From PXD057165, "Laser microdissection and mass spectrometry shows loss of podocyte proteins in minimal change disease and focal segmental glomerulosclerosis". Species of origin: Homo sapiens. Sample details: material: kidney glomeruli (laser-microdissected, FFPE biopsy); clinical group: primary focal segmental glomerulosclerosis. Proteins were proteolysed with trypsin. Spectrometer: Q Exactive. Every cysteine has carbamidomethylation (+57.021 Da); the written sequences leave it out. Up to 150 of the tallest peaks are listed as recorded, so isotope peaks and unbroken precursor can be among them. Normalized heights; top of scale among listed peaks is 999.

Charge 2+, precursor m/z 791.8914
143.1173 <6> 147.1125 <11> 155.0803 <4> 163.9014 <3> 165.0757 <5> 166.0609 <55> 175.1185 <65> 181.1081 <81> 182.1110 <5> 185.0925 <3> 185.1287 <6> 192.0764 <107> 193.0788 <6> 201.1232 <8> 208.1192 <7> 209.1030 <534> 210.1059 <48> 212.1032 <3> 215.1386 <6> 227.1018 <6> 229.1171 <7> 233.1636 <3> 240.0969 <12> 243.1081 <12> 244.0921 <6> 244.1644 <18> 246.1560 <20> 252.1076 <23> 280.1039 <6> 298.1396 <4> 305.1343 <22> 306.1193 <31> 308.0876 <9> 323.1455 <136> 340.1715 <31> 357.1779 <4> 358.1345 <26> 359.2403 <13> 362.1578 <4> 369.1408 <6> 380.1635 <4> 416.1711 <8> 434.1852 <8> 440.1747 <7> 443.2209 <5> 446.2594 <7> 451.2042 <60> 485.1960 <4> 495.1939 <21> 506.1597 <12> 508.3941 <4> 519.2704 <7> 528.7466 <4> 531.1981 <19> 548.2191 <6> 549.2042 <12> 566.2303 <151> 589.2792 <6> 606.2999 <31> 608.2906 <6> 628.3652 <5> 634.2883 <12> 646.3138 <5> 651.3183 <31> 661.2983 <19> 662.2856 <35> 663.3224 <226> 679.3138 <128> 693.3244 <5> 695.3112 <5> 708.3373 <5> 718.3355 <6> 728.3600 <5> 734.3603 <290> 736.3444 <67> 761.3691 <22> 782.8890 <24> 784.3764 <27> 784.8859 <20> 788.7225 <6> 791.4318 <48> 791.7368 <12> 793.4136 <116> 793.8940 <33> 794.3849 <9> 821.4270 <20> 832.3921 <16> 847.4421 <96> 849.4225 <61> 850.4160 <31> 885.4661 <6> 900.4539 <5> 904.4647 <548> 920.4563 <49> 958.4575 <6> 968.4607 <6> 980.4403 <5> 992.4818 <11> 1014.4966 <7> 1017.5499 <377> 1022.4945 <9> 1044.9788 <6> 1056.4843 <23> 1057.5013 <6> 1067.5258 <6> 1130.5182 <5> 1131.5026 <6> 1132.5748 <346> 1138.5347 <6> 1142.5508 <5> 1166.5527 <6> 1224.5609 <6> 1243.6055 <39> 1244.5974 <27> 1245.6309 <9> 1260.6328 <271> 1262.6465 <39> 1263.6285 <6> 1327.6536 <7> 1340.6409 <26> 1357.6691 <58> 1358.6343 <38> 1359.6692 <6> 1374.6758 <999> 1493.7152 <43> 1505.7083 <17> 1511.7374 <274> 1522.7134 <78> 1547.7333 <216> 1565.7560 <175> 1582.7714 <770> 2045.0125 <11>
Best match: AHNQDLGLAGSCLAR
Match probability: 99%
Formula: C64H107N23O22S | Calculated mass: 1581.7682 Da | Mass error: +0.0 ppm | Share of listed intensity explained: 78% | Organism: Homo sapiens | Measured neutral mass: 1581.768 Da
What each peak is:
- 175.1185: y1
- 181.1081: a2
- 182.1110: a2 M+1
- 185.1287: internal LA
- 201.1232: internal DL-28
- 209.1030: b2
- 210.1059: b2 M+1
- 229.1171: internal DL
- 243.1081: internal NQ
- 244.0921: internal QD
- 246.1560: y2
- 252.1076: internal HN
- 305.1343: b3-18
- 306.1193: b3-17
- 323.1455: b3
- 357.1779: internal QDL
- 358.1345: internal NQD
- 359.2403: y3
- 451.2042: b4
- 495.1939: internal HNQD
- 519.2704: y4
- 548.2191: b5-18
- 549.2042: b5-17
- 566.2303: b5
- 589.2792: y5-17
- 606.2999: y5
- 651.3183: a6
- 661.2983: b6-18
- 662.2856: b6-17
- 663.3224: y6
- 679.3138: b6
- 734.3603: y7
- 782.8890: p-18^2
- 821.4270: a8
- 832.3921: b8-17
- 847.4421: y8
- 849.4225: b8
- 904.4647: y9
- 920.4563: b9
- 1017.5499: y10
- 1132.5748: y11
- 1243.6055: y12-17
- 1260.6328: y12
- 1374.6758: y13
- 1493.7152: y14-18
- 1511.7374: y14
- 1582.7714: p